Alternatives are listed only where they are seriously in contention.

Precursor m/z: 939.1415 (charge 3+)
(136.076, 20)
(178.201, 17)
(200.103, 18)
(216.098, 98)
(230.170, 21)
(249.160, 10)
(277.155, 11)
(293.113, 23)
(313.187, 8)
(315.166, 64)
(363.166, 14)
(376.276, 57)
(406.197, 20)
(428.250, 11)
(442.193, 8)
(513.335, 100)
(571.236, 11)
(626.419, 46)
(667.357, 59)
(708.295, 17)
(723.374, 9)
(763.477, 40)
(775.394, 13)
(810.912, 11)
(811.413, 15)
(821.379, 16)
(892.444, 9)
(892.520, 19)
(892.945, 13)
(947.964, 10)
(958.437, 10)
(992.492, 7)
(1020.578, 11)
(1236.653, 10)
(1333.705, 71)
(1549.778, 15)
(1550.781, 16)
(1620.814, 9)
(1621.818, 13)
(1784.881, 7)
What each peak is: y1 +K[TMT6plex] 376.276 | y2 +H 513.335 | y3 +L 626.419 | y4 +H 763.477 | y5 +E 892.520 | y6 +Q 1020.578 | y8 +SE 1236.653 | y9 +P 1333.705 | y9++ 667.357 | y11 +SE 1549.778 | y11++ 775.394 | y12 +A 1620.814 | y12++ 810.912 | y13++ +Y 892.444 | b2 +TN 216.098 | b3 +V 315.166 | b4 +L 428.250 | y14-NH3++ 947.964 | int AQ 200.103 | int LY-CO 249.160 | int LY 277.155 | int YE 293.113 | int LAQ 313.187 | int AQY 363.166 | int LYE 406.197 | int PSEQ 442.193 | int PSEQE 571.236 | int PSEQEH 708.295 | imm(Y) 136.076 | tag ion 230.170 | y12++ isotope 811.413 | y13++ isotope 892.945 | y11 isotope 1550.781 | y12 isotope 1621.818
Plausible peptides:
1. TNVLYELAQYASEPSEQEHLHK[TMT6plex] | 99%
PTMs: a TMT 6/10/11-plex tag on K22 | Calculated mass: 2814.4027 Da | Mass error: -0.0 ppm | Backbone bonds with an ion: 14 of 21 | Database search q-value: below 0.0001 | Order not shown by the fragments: T1-N2, Y5-Q9, S12-E13, S15-E16

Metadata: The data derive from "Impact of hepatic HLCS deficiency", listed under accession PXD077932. Biological source: Mus musculus. Protein cleavage by trypsin. Acquired on Orbitrap Fusion Lumos with HCD.